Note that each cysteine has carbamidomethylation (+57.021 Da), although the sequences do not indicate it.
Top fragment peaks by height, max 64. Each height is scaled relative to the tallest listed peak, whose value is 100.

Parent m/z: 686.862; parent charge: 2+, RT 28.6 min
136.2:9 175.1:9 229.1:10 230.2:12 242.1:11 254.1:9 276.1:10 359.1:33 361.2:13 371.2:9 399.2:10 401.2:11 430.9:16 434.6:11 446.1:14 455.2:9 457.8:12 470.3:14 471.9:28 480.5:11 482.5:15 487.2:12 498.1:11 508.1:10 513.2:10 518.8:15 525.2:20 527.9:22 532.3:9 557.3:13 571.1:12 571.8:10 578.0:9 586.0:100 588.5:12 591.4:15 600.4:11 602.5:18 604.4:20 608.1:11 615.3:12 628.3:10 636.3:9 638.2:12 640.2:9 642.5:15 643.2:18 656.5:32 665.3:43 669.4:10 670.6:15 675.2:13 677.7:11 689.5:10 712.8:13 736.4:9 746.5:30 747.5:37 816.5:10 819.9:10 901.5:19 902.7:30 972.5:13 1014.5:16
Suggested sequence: SDRLPAEAVTSAR (prob. 0.99)
Modified residues: none; Calculated mass: 1371.7106 Da; Matched intensity: 22%; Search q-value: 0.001; Measured neutral mass: 1371.709 Da; Order taken from the database: S1-D2, P5-A6, A8-R13
Peak annotations: y1 or a2 (175.1), y2-NH3 (229.1), b3 (359.1), b4-NH3 (455.2), y11++ (586.0), y6 (604.4), b6 (640.2), y9 (901.5), y10 (1014.5)

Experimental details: Sample origin: Methylorubrum extorquens PA1. Protease: trypsin. The measurements used Orbitrap Fusion as the mass spectrometer and HCD for fragmentation. Fragments were measured at unit resolution, so match them within 0.5 m/z.